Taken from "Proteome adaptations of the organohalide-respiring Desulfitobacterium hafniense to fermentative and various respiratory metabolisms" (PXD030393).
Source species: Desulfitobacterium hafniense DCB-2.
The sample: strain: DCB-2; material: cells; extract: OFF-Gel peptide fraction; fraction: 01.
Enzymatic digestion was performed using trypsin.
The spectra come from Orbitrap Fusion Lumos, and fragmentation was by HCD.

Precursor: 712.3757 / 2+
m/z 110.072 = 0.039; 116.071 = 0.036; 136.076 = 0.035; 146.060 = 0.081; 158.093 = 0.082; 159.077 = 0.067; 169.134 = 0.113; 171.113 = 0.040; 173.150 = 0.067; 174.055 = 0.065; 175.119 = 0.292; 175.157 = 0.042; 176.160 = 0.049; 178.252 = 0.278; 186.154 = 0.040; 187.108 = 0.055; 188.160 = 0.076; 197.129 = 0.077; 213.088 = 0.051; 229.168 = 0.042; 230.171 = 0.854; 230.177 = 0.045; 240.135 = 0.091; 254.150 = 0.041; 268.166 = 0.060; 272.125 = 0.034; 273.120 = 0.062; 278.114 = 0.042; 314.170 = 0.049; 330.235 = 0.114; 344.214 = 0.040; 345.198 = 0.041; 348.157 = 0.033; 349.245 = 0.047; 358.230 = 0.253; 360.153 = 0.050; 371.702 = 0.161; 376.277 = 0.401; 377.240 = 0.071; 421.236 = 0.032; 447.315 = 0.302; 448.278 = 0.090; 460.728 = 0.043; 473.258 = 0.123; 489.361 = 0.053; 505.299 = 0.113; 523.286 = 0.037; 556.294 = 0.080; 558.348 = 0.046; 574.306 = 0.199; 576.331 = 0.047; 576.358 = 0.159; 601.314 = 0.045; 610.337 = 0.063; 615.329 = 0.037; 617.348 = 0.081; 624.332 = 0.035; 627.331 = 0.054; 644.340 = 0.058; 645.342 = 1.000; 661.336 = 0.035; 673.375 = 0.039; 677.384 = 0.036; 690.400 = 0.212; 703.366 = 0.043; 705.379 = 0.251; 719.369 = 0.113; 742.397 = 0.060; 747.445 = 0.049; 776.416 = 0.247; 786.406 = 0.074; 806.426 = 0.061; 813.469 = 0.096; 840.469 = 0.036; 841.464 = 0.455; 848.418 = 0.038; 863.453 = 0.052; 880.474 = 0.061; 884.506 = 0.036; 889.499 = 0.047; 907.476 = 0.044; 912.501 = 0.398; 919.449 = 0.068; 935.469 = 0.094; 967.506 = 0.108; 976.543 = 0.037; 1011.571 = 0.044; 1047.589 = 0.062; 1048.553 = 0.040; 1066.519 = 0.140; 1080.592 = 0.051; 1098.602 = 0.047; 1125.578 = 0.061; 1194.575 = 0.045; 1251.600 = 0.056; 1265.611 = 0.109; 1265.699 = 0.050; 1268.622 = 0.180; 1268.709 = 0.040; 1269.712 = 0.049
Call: (+229.16)-QFAEALSASN(+0.98)R [98%]
Share of listed intensity explained: 27%
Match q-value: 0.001
Species: Desulfitobacterium hafniense
Stretches of unproven order: S7-N10
What each peak is:
y1-17	158.093
y1	175.119
tag ion	230.171
y2-17	273.120
a1	330.235
b1	358.230
y3-17	360.153
b2	505.299
b3	576.331
a4	677.384
precursor-18(2+)	703.366
b4	705.379
y7	719.369
b5	776.416
y8	848.418
b6	889.499
y9	919.449
y10	1066.519